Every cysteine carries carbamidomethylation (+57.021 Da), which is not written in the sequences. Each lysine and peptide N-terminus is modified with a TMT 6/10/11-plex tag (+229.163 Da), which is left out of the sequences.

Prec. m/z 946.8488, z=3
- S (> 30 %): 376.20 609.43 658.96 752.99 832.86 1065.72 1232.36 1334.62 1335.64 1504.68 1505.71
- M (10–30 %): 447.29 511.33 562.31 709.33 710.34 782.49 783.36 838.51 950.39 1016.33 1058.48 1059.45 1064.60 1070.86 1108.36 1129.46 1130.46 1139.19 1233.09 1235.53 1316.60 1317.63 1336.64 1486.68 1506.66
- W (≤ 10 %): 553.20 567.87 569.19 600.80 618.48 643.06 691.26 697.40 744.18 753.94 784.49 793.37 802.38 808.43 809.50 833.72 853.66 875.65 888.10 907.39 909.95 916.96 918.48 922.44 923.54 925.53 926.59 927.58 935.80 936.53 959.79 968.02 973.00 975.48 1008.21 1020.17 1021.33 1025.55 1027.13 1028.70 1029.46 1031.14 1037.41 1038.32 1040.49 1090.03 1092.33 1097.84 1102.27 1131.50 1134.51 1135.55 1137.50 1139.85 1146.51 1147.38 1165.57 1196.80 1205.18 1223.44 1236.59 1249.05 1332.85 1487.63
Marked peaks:
- 376.20: y1 +K
- 447.29: y2 +A
- 562.31: y3 +D
- 709.33: y4 +F
- 808.43: y5 +V
- 1064.60: y7 +QQ
- 1165.57: y8 +T
- 1504.68: y11 +PEL
- 752.99: y11(2+)
- 802.38: y12(2+) +V
- 909.95: y14(2+) +LT
- 1233.09: y19(2+)
- 793.37: b5
- 950.39: b6 +R(cit)
- 511.33: b7(2+) +A
- 1134.51: b8 +L
- 567.87: b8(2+)
- 1235.53: b9 +T
- 1334.62: b10 +V
- 888.10: b14(2+)
- 1016.33: b16(2+) +QQ
- 1065.72: b17(2+) +V
- 1139.19: b18(2+) +F
- 1196.80: b19(2+) +D
- 1232.36: b20(2+) +A
- 691.26: y4-H2O
- 918.48: y6-H2O
- 658.96: b10-H2O(2+)
- 922.44: a6
- 710.34: y4 M+1
- 809.50: y5 M+1
- 1135.55: b8 M+1
- 1236.59: b9 M+1
- 1335.64: b10 M+1
- 1505.71: y11 M+1
Shortlist:
- GSQQYR(cit)ALTVPELTQQVFDAK, probable, 85%
Error: -2.9 ppm | Share of listed intensity explained: 54% | Bonds covered: 14 of 20 | Source protein: Tubulin beta chain (TUBB, P07437)

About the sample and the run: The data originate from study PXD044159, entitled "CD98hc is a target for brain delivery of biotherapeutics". This sample is of Homo sapiens origin. Proteins were digested with trypsin. Fragment spectra were generated by CID and measured on Orbitrap Fusion. Expect fragment mass errors of up to 0.5 m/z.